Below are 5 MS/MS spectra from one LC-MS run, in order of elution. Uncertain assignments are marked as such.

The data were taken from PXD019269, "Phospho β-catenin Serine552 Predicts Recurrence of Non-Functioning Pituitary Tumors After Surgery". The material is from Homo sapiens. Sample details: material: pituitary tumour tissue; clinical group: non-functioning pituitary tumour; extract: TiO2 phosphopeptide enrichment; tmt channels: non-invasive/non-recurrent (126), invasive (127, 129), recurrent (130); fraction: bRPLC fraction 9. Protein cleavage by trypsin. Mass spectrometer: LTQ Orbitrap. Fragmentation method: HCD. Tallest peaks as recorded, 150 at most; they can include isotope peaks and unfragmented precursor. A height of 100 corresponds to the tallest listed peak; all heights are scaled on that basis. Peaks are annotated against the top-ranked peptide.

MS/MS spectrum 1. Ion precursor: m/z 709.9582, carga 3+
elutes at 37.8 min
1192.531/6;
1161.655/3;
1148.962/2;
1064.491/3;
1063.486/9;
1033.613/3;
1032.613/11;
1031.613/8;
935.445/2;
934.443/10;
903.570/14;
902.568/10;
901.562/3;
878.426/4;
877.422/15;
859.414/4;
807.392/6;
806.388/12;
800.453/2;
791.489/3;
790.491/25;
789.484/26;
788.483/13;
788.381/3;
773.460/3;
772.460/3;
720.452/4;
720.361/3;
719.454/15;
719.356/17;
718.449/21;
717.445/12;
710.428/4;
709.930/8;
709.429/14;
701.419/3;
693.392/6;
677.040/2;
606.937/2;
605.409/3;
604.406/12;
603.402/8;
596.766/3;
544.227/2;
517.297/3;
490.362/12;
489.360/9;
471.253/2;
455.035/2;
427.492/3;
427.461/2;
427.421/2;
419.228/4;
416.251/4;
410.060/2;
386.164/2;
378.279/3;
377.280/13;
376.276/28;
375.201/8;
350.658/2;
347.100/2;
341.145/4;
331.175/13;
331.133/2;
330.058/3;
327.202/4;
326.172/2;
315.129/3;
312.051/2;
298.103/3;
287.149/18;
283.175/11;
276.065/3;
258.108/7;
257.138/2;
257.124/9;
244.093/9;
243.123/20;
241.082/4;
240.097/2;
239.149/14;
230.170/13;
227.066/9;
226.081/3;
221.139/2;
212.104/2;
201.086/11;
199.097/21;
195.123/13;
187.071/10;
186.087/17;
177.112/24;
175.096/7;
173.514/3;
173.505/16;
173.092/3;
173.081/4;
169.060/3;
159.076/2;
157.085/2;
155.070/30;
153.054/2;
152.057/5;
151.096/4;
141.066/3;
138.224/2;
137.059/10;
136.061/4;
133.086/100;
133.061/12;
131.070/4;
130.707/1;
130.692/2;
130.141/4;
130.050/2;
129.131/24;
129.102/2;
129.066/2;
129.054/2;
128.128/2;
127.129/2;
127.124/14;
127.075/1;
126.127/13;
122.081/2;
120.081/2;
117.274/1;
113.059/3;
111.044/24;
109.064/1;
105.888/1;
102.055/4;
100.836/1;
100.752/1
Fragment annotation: 102.055 Imm-E, 126.127 reporter, 127.124 reporter, 127.129 reporter, 128.128 reporter, 129.131 reporter, 130.141 reporter, 133.061 y1, 230.170 whole tag, 244.093 y2-H2O, 315.129 y3-H2O, 416.251 b1, 517.297 b2, 719.356 b4, 720.361 b4 M+1, 788.381 b5-H2O, 806.388 b5, 807.392 b5 M+1, 859.414 b6-H2O, 877.422 b6, 878.426 b6 M+1, 934.443 b7, 935.445 b7 M+1, 1063.486 b8, 1064.491 b8 M+1, 1192.531 b9
Proposed peptides:
- [TMT6plex]-WTSDSAGEEC[Carbamidomethyl]DAAEGAEN, 0.90

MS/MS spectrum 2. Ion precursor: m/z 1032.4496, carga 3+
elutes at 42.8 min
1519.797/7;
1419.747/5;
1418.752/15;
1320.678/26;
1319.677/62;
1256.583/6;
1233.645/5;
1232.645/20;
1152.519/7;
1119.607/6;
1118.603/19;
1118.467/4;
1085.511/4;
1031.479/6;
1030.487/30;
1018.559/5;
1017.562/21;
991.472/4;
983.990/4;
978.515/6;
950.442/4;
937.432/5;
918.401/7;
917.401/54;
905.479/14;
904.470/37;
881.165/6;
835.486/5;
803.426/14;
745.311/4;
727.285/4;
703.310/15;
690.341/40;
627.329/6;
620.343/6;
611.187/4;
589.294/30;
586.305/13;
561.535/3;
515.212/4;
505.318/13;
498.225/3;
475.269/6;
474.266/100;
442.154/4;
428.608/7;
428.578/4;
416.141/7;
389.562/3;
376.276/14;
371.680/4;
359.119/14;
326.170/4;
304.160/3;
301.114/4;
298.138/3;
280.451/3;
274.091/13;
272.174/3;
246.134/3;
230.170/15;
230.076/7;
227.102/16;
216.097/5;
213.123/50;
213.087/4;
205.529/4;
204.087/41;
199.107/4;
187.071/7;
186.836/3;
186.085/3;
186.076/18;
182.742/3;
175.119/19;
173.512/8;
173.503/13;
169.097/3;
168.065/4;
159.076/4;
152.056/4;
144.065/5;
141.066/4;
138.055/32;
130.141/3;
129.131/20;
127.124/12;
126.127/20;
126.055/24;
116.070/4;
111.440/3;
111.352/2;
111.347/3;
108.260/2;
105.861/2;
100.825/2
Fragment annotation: 126.127 reporter, 127.124 reporter, 129.131 reporter, 130.141 reporter, 230.170 whole tag, 376.276 y1, 505.318 y2, 620.343 y3, 703.310 b5, 917.401 b7, 918.401 b7 M+1, 937.432 y6, 1030.487 b8, 1152.519 y8, 1256.583 b10
Proposed peptides:
- [TMT6plex]-GGDEDVDLPEVDGADDDSQDSDDEK[TMT6plex], 0.90

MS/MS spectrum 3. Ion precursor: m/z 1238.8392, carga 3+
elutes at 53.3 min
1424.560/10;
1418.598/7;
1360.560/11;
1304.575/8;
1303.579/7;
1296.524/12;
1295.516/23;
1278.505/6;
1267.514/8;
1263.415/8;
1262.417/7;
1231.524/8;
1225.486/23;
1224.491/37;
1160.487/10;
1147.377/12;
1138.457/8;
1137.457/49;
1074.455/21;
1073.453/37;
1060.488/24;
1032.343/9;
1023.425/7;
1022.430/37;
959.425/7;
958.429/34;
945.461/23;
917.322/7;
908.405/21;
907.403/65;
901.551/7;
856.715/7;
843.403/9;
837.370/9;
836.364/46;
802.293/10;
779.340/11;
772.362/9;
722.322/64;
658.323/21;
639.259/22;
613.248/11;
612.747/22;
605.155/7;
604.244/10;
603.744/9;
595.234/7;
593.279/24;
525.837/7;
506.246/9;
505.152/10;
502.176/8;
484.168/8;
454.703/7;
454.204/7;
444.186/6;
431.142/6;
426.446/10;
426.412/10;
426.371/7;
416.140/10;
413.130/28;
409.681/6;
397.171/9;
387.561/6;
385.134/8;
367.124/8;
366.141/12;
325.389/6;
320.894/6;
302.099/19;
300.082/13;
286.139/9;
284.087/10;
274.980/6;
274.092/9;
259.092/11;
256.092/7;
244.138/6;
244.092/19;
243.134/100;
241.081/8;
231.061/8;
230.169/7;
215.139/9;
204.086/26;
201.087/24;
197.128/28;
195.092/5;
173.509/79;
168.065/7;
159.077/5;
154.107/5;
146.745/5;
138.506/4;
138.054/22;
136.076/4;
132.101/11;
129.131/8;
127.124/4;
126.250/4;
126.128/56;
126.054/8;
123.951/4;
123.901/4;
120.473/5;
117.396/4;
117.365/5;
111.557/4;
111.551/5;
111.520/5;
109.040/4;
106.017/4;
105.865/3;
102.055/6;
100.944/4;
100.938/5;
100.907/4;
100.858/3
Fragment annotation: 102.055 Imm-E, 126.128 reporter, 127.124 reporter, 129.131 reporter, 132.101 y1, 230.169 whole tag, 243.134 y2-H2O, 244.092 internal-EGG, 244.138 y2-H2O M+1, 286.139 internal-GDL, 302.099 internal-ADD, 416.140 internal-GDDQ, 431.142 internal-EEGD, 444.186 internal-DRGD, 506.246 b2, 593.279 b3, 658.323 b4-CH4SO, 722.322 b4, 772.362 b6-CH4SO, 779.340 b5, 836.364 b6, 837.370 b6 M+1, 843.403 b7-CH4SO, 907.403 b7, 908.405 b7 M+1, 945.461 y8, 958.429 b8-CH4SO, 959.425 b8-CH4SO M+1, 1022.430 b8, 1023.425 b8 M+1, 1060.488 y9, 1073.453 b9-CH4SO, 1074.455 b9-CH4SO M+1, 1137.457 b9, 1138.457 b9 M+1, 1160.487 b10-CH4SO, 1224.491 b10, 1225.486 b10 M+1, 1231.524 b11-CH4SO, 1295.516 b11, 1296.524 b11 M+1, 1303.579 y11, 1304.575 y11 M+1, 1360.560 b12-CH4SO, 1418.598 y12, 1424.560 b12
Proposed peptides:
- [TMT6plex]-M[Oxidation]ESEGGADDSAEEGDLLDDDDNEDRGDDQLEL, 0.99

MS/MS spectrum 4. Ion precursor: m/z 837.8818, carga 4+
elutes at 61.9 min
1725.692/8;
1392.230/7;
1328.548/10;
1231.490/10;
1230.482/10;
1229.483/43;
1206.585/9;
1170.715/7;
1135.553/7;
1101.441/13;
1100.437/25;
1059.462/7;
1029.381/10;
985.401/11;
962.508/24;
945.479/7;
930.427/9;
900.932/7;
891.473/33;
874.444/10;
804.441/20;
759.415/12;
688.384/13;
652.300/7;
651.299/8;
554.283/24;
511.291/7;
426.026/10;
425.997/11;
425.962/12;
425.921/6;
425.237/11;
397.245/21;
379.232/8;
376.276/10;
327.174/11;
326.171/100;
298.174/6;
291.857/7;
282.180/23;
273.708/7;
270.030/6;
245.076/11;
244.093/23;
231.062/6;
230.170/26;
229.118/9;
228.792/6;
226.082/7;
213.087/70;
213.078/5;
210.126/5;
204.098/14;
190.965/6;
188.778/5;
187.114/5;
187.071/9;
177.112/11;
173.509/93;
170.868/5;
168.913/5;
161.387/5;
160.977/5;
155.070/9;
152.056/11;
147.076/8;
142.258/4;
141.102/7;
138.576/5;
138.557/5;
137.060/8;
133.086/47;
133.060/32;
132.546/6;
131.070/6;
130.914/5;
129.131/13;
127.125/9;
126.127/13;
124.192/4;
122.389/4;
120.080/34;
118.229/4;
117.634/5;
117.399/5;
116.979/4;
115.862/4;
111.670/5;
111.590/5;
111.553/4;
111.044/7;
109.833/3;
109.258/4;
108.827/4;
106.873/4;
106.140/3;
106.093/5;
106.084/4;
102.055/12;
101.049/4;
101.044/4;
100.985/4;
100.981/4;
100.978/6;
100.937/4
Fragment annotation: 102.055 Imm-E, 120.080 Imm-F, 126.127 reporter, 127.125 reporter, 129.131 reporter, 133.060 y1, 141.102 a2, 187.071 y2-NH3, 204.098 y2, 230.170 whole tag, 282.180 b3, 326.171 internal-EVP, 327.174 internal-EVP M+1, 425.237 internal-VPDL, 511.291 b6, 554.283 internal-PDLVE, 688.384 internal-SK[TMT6plex]NE, 804.441 y5, 874.444 y6-NH3, 891.473 y6, 945.479 y7-NH3, 962.508 y7, 985.401 b10, 1100.437 b11, 1101.441 b11 M+1, 1206.585 y9, 1229.483 b12, 1230.482 b12 M+1, 1231.490 b12 M+2, 1328.548 b13
Proposed peptides:
- APLATGEDDDDEVPDLVENFDEASK[TMT6plex]NEAN, 0.90

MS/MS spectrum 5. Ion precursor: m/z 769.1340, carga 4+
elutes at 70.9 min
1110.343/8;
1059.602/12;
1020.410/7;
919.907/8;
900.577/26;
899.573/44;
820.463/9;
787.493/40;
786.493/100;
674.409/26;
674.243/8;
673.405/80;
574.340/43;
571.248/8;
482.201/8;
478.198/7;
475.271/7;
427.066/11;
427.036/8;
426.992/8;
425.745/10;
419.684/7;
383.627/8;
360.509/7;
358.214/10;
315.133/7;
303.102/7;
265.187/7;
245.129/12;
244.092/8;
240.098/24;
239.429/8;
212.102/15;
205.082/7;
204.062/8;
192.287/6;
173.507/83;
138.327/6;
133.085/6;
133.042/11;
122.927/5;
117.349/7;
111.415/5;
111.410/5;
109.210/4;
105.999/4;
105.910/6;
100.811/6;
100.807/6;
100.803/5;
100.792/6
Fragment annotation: 133.042 Imm-C(cam), 205.082 y2, 212.102 internal-PN, 244.092 internal-QD, 245.129 internal-PF, 315.133 y3-H2O, 358.214 internal-PFI, 475.271 b3, 571.248 y5-H2O, 574.340 b4, 673.405 b5, 674.243 internal-PQDGM[Oxidation]E, 674.409 b5 M+1, 786.493 b6, 787.493 b6 M+1, 899.573 b7, 900.577 b7 M+1, 1059.602 b8
Proposed peptides:
- [TMT6plex]-GTSVVLIC[Carbamidomethyl]PQDGM[Oxidation]EAIPNPFIQQQDA, 0.50
- [TMT6plex]-GTSVVLIC[Carbamidomethyl]P[Oxidation]QDGMEAIPNPFIQQQDA, 0.10
- [TMT6plex]-GTSVVLIC[Carbamidomethyl]PQDGMEAIPNP[Oxidation]FIQQQDA, 0.10
- [TMT6plex]-GTSVVLIC[Carbamidomethyl]PQDGMEAIP[Oxidation]NPFIQQQDA, 0.10
Localization is not certain.